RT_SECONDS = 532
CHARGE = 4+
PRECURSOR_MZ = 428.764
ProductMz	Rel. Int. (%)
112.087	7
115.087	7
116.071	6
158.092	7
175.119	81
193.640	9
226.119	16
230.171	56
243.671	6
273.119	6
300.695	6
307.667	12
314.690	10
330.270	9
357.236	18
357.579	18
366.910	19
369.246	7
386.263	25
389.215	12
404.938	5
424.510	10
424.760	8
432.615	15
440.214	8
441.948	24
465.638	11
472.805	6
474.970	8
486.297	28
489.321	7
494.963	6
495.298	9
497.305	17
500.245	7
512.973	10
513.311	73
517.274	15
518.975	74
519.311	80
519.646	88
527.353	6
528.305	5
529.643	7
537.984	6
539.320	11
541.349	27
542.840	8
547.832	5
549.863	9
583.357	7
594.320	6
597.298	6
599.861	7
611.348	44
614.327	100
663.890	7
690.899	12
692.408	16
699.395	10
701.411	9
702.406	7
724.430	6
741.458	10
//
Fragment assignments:
| m/z | ion |
|---|---|
| 175.119 | y1 +R |
| 389.215 | y3 +VD |
| 517.274 | y4 +Q |
| 614.327 | y5 +P |
| 307.667 | y5²⁺ |
| 486.297 | y6²⁺ +K[+229.1629] |
| 542.840 | y7²⁺ +I |
| 599.861 | y8²⁺ +N |
| 663.890 | y9²⁺ +Q |
| 193.640 | b1²⁺ +[+229.1629]-R |
| 314.690 | b3²⁺ +QN |
| 741.458 | b4 +I |
| 549.863 | b5²⁺ +K[+229.1629] |
| 366.910 | b5³⁺ |
| 441.948 | b7³⁺ +PQ |
| 474.970 | b8³⁺ +V |
| 513.311 | b9³⁺ +D |
| 158.092 | y1-NH3 |
| 273.119 | y2-NH3 |
| 500.245 | y4-NH3 |
| 597.298 | y5-NH3 |
| 497.305 | b2-NH3 |
| 611.348 | b3-NH3 |
| 724.430 | b4-NH3 |
| 541.349 | b5-NH3²⁺ |
| 424.510 | parent-NH3⁴⁺ |
| 226.119 | int PQ |
| 440.214 | int PQVD |
| 112.087 | Imm-R-NH3 |
| 230.171 | intact tag |
| 424.760 | parent-NH3⁴⁺+i |
Candidates, best first:
#1 [+229.1629]-RQNIK[+229.1629]PQVDR (prob. 99%)
Elemental formula: C68[13C]8H132N22[15N]2O20; Explained intensity: 56%; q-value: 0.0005; Protein: Adenosylhomocysteinase (CHLRE_03g204250v5, A8IXE0); Location: 367-376

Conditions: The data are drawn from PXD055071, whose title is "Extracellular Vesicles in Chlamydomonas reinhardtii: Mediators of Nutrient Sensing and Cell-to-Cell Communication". Taxon: Chlamydomonas reinhardtii. Conditions of this sample: material: extracellular vesicles from culture medium. Peptides were generated by digestion with trypsin. How were the spectra acquired? On Orbitrap Fusion, using HCD.